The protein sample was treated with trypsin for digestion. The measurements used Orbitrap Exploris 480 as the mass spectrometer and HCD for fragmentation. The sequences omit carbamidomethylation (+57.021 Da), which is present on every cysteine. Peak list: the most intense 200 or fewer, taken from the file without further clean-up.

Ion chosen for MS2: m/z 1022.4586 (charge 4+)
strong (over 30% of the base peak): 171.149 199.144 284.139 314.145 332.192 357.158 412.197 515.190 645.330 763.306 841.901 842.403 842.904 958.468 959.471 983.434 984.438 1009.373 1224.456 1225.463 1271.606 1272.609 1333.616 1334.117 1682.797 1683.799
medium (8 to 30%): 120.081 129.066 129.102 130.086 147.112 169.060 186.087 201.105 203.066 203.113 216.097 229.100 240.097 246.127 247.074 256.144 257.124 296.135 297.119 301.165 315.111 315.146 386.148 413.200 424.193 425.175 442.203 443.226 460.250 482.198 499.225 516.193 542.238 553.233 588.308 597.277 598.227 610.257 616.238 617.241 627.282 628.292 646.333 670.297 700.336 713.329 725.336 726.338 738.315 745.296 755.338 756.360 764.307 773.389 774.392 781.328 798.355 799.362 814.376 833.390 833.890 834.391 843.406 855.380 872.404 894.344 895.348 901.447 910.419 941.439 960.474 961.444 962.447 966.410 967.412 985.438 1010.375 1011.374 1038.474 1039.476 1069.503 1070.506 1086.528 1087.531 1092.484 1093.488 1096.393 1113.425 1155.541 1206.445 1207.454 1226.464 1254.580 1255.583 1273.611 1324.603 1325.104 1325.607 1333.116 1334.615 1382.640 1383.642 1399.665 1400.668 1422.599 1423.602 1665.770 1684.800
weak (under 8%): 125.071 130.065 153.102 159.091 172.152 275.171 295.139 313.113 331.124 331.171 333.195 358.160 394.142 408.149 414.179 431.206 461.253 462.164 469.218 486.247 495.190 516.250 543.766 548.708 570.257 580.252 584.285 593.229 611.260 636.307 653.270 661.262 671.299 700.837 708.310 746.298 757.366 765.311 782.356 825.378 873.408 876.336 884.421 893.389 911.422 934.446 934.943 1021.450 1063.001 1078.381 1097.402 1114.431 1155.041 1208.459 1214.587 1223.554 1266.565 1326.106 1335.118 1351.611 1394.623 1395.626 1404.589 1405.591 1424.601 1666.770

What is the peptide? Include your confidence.
VVPGCAETFMDSQPMQGQQQGQPWQGQQGQQGQQGQK (0.99)

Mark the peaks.
147.112 y1 +K, 275.171 y2 +Q, 332.192 y3 +G, 460.250 y4 +Q, 588.308 y5 +Q, 645.330 y6 +G, 773.389 y7 +Q, 901.447 y8 +Q, 958.468 y9 +G, 1086.528 y10 +Q, 543.766 y10++, 1214.587 y11 +Q, 1271.606 y12 +G, 636.307 y12++, 1399.665 y13 +Q, 700.336 y13++, 1682.797 y15 +PW, 841.901 y15++, 934.446 y17++ +GQ, 1155.041 y21++, 1333.116 y24++ +PMQ, 199.144 b2 +VV, 584.285 b6, 713.329 b7 +E, 814.376 b8 +T, 961.444 b9 +F, 1092.484 b10 +M, 1422.599 b13 +DSQ, 129.102 y1-H2O, 130.086 y1-NH3, 443.226 y4-NH3, 756.360 y7-NH3, 884.421 y8-NH3, 941.439 y9-NH3, 1069.503 y10-NH3, 1254.580 y12-NH3, 1382.640 y13-NH3, 1665.770 y15-NH3, 833.390 y15-NH3++, 1324.603 y24-NH3++, 1404.589 b13-H2O, 171.149 a2, 186.087 internal QG, 201.105 internal PM-CO, 203.066 internal DS, 216.097 internal SQ, 229.100 internal PM, 247.074 internal MD, 256.144 internal PW-CO, 257.124 internal QQ, 284.139 internal PW, 313.113 internal DSQ-H2O, 314.145 internal QGQ, 315.111 internal PGC, 315.146 internal WQ, 331.124 internal DSQ, 357.158 internal QPM, 386.148 internal PGCA, 394.142 internal FMD, 412.197 internal QPW, 414.179 internal VPGC, 442.203 internal QGQQ, 462.164 internal CAET, 469.218 internal GQPW, 495.190 internal TFMD, 515.190 internal PGCAE, 542.238 internal PMQGQ, 597.277 internal PWQGQ, 616.238 internal PGCAET, 670.297 internal PMQGQQ, 725.336 internal PWQGQQ, 120.081 Imm-F, 159.091 Imm-W, 172.152 a2 isotope, 333.195 y3 isotope, 358.160 internal QPM isotope, 413.200 internal QPW isotope, 461.253 y4 isotope, 516.193 internal PGCAE isotope, 617.241 internal PGCAET isotope, 646.333 y6 isotope, 671.299 internal PMQGQQ isotope, 700.837 y13++ isotope, 726.338 internal PWQGQQ isotope, 757.366 y7-NH3 isotope, 774.392 y7 isotope, 833.890 y15-NH3++ isotope, 834.391 y15-NH3++ 2nd isotope, 842.403 y15++ isotope, 842.904 y15++ 2nd isotope, 843.406 y15++ 3rd isotope, 934.943 y17++ isotope, 959.471 y9 isotope, 960.474 y9 2nd isotope, 962.447 b9 isotope, 1070.506 y10-NH3 isotope, 1087.531 y10 isotope, 1093.488 b10 isotope, 1155.541 y21++ isotope, 1255.583 y12-NH3 isotope, 1272.609 y12 isotope, 1273.611 y12 2nd isotope, 1325.104 y24-NH3++ isotope, 1325.607 y24-NH3++ 2nd isotope, 1326.106 y24-NH3++ 3rd isotope, 1333.616 y24++ isotope, 1334.117 y24++ 2nd isotope, 1334.615 y24++ 3rd isotope, 1383.642 y13-NH3 isotope, 1400.668 y13 isotope, 1405.591 b13-H2O isotope, 1423.602 b13 isotope, 1424.601 b13 2nd isotope, 1666.770 y15-NH3 isotope, 1683.799 y15 isotope, 1684.800 y15 2nd isotope

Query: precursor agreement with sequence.
m/z calculated: 1022.4614. Resulting error: -2.8 ppm.

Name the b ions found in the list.
b2, b6, b7, b8, b9, b10 and b13.

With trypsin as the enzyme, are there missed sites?
It has none.

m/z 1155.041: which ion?
For m/z 1155.041, the assignment is y21++: the last 21 residues (GQQQGQPWQGQQGQQGQQGQK), charge 2+.